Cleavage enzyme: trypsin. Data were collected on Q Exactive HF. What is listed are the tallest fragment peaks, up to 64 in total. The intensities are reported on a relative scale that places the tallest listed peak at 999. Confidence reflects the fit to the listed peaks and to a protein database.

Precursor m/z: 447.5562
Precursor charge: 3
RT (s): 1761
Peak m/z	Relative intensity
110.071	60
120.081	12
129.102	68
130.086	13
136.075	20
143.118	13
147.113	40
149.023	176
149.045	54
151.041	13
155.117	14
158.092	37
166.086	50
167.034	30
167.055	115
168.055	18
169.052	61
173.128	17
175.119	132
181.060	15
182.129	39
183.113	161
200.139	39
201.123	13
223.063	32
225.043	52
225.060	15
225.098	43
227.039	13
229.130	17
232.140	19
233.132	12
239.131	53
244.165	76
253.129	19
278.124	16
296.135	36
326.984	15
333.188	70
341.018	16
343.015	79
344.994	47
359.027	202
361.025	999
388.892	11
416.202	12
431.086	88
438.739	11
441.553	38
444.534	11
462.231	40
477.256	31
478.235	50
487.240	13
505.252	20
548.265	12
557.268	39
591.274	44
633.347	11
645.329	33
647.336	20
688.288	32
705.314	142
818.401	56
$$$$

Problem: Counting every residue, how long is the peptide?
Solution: 12 residues.

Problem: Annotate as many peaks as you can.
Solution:
175.119 → y1
232.140 → y2
333.188 → y3
462.231 → y4
591.274 → y5
705.314 → y6
818.401 → y7
478.235 → y8++
557.268 → y10++
158.092 → y1-NH3
688.288 → y6-NH3
548.265 → y10-H2O++
505.252 → b5-H2O
253.129 → b5-H2O++
200.139 → a2
441.553 → p-H2O+++
278.124 → ASH-H2O internal
296.135 → ASH internal
110.071 → immonium H

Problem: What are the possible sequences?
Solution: QVASHINEETGR (prob. 0.99)